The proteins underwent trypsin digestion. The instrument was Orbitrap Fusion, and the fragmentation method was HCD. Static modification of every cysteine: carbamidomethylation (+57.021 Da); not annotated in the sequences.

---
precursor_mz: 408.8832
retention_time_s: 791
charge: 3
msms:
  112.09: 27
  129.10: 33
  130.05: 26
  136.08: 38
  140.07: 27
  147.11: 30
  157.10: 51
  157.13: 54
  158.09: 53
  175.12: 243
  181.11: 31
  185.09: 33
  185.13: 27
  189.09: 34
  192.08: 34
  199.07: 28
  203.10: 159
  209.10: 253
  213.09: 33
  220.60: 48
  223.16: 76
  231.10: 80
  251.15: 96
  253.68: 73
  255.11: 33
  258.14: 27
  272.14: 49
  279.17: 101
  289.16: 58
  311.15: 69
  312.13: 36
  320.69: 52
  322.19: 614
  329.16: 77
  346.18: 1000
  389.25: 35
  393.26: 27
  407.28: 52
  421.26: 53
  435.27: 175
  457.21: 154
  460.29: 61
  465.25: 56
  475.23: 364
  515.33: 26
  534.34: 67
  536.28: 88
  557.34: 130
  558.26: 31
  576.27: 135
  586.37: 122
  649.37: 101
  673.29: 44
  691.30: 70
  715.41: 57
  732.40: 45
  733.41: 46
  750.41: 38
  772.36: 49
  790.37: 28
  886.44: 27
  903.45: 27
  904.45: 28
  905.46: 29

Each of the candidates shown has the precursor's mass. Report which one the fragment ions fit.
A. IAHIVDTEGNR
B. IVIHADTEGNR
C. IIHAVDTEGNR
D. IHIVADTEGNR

Pick A, IAHIVDTEGNR.

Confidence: 99%
Peak annotations:
- y3, 346.18
- b3, 322.19
- y4, 475.23
- internal AH, 209.10
- y1, 175.12
- b4, 435.27
- internal TE-CO, 203.10
- y4-H2O, 457.21
- y5, 576.27
- b6, 649.37
- internal HI, 251.15
- internal TE, 231.10
- y3-NH3, 329.16
- internal HI-CO, 223.16
- y6, 691.30
- b5, 534.34
- y2, 289.16
- internal HIVD, 465.25
- a2, 157.13
- internal AHIV, 421.26
- y1-NH3, 158.09
- a4, 407.28
- y7-H2O, 772.36
- y2-NH3, 272.14
- b7-H2O, 732.40
- y6-H2O, 673.29
- b7, 750.41
- internal TE-H2O, 213.09
- internal AH-CO, 181.11
- y5-H2O, 558.26
- y8 2nd isotope, 905.46
- y7, 790.37
- y8 isotope, 904.45
- b2, 185.13
- y8, 903.45
- immonium R-NH3, 112.09
Apparently also in the isolation window: VGTPAITR, 2+, precursor 407.74. Ions: b2 157.10, b3 258.14, y3 389.25, y4 460.29, y5 557.34, y7 715.41